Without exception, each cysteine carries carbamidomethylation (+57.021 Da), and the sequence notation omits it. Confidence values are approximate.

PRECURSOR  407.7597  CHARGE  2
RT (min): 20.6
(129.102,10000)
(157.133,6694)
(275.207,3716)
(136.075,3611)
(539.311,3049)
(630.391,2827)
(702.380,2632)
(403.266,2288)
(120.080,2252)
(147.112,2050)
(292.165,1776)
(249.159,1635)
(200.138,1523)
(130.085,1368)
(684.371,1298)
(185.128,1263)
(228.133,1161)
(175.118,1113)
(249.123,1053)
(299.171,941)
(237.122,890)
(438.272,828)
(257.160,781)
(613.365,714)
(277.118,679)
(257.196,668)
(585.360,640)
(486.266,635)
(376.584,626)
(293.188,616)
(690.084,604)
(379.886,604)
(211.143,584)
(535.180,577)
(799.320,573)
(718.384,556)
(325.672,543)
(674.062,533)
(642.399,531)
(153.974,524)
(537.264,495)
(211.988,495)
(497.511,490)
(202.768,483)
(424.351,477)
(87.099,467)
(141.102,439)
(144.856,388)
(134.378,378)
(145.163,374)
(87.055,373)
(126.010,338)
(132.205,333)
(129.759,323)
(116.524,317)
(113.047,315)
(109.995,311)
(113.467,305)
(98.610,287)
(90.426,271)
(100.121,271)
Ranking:
#1 AINIGAKK, probability 0.90
Modifications: none
Error: -2.9 ppm
Share of listed intensity explained: 46%
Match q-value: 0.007
Protein match: Ferredoxin-dependent glutamate synthase (Fjoh_2409, A5FH79)
Position in protein: 170-177
Species: Flavobacterium johnsoniae
Neutral mass: 813.505 Da
Residues whose order the peaks leave open: A1-I2, G5-A6
Annotated peaks:
mz,ion
87.055,imm(N)
129.102,y1-18
130.085,y1-17
147.112,y1
157.133,a2
185.128,b2
257.160,int(GAK)
257.196,y2-18
275.207,y2
299.171,b3
403.266,y4
613.365,y6-17
630.391,y6

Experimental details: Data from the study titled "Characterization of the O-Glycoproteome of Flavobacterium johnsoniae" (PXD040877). The biological source of the sample is Flavobacterium johnsoniae UW101. Enzyme used for proteolysis: trypsin. The measurements were made on Orbitrap Fusion Lumos.